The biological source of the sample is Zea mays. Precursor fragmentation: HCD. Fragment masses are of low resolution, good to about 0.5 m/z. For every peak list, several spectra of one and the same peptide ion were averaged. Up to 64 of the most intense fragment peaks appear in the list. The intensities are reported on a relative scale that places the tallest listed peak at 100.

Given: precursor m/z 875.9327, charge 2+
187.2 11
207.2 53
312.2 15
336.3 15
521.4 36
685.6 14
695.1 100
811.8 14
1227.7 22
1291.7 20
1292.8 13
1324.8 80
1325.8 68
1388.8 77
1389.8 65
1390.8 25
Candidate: GAPHPPQLLM[Oxidation]GDTWSK [0.90]
Calculated mass: 1749.8508 Da
Bonds covered: 5 of 15
Order taken from the database: G1-A2, P3-H4, P6-Q7, L8-D12, T13-K16
Marked peaks: 521.4 [y4] | 685.6 [b7] | 695.1 [y12++] | 811.8 [y14++] | 1291.7 [y11] | 1292.8 [y11 M+1] | 1388.8 [y12] | 1389.8 [y12 M+1]